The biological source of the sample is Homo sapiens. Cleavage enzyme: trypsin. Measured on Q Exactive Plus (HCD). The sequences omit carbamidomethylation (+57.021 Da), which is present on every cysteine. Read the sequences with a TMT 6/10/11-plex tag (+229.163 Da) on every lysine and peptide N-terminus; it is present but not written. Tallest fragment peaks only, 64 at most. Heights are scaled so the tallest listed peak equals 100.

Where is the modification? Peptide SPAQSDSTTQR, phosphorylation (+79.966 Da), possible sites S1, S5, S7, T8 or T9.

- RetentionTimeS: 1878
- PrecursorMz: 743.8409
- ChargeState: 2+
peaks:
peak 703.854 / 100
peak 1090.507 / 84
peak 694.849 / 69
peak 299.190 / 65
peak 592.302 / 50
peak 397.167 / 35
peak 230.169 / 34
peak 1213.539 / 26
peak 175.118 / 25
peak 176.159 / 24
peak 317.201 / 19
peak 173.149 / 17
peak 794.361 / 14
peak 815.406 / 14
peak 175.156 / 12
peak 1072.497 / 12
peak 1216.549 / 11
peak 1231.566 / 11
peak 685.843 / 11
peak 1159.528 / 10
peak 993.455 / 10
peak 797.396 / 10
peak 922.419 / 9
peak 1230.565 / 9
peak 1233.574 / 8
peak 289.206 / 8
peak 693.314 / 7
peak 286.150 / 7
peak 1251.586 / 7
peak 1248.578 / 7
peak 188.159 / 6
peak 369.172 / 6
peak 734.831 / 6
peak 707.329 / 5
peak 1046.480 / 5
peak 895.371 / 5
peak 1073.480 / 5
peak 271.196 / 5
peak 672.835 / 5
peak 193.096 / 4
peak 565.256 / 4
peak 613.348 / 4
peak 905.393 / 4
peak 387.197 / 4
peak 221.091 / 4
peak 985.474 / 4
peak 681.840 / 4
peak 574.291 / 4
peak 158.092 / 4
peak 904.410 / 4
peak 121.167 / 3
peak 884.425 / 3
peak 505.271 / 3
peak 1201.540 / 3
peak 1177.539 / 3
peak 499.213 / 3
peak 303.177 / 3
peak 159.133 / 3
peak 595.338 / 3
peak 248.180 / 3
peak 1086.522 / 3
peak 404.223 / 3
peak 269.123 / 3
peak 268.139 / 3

S1 fits b1 at 397.167, y7 at 794.361 and y10 at 1090.507; the alternative, S5, fails to. b1 at 397.167, y5 at 592.302 and y10 at 1090.507: consistent with S1, not with S7. What is seen for b1 at 397.167, y5 at 592.302 and y10 at 1090.507 fits S1 and does not fit T8. site: S1 | peptide: S(ph)PAQSDSTTQR.

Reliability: very high, 99%
What each peak is: 175.118 y1; 303.177 y2; 404.223 y3; 505.271 y4; 592.302 y5; 707.329 y6; 794.361 y7; 922.419 y8; 993.455 y9; 1090.507 y10; 397.167 b1; 565.256 b3; 693.314 b4; 895.371 b6; 158.092 y1-NH3; 286.150 y2-NH3; 387.197 y3-NH3; 574.291 y5-H2O; 904.410 y8-H2O; 905.393 y8-NH3; 1072.497 y10-H2O; 1073.480 y10-NH3; 595.338 b4-H3PO4; 797.396 b6-H3PO4; 884.425 b7-H3PO4; 985.474 b8-H3PO4; 1086.522 b9-H3PO4; 369.172 a1; 694.849 prec-H3PO4^2+; 734.831 prec-H2O^2+; 499.213 int(PAQSD); 230.169 cleaved tag